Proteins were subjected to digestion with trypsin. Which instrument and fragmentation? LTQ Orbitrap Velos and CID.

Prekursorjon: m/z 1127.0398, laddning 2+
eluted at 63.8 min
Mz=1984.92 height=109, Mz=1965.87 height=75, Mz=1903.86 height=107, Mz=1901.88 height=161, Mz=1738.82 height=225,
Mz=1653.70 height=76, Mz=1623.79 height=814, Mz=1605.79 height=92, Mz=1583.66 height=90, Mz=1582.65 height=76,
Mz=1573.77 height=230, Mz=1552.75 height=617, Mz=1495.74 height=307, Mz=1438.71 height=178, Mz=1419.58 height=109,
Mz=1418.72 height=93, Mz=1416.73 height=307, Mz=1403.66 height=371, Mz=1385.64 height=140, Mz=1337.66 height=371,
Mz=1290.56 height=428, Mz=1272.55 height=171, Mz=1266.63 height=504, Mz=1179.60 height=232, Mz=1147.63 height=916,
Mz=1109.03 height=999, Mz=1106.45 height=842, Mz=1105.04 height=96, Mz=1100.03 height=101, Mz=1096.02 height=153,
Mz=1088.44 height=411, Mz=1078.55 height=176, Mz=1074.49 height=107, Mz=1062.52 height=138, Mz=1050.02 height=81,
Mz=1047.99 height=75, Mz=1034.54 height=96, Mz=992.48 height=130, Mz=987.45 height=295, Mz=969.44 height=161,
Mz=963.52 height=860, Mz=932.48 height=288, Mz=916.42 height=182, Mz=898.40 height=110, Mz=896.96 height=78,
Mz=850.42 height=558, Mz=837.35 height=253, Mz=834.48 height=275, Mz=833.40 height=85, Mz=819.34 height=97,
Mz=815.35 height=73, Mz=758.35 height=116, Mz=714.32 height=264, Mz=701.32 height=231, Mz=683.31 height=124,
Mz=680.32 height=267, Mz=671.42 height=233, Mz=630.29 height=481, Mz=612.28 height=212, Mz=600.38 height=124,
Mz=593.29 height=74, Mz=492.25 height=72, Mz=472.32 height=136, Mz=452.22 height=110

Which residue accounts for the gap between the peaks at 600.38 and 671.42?
Subtraction gives 71.04, which matches the residue mass of alanine (A) (71.04).

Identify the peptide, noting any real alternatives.
HLTYDAGGTASTDEYAQAIIR
Confidence in the match: 0.99
Other candidates: n/a

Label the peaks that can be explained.
- y4, 472.32
- y5, 600.38
- b5-H2O, 612.28
- b5, 630.29
- y6, 671.42
- b6-H2O, 683.31
- b6, 701.32
- b7, 758.35
- y7, 834.48
- b9-H2O, 898.40
- b9, 916.42
- y8, 963.52
- b10-H2O, 969.44
- b10, 987.45
- b11, 1074.49
- y9, 1078.55
- y10, 1179.60
- y11, 1266.63
- b13-H2O, 1272.55
- b13, 1290.56
- y12, 1337.66
- y13, 1438.71
- y14, 1495.74
- y15, 1552.75
- b15, 1582.65
- b15 M+1, 1583.66
- y16-H2O, 1605.79
- y16, 1623.79
- b16, 1653.70
- y17, 1738.82
- y18, 1901.88
- b19, 1965.87
- y19-H2O, 1984.92

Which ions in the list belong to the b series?
b5, b6, b7, b9, b10, b11, b13, b15, b16 and b19.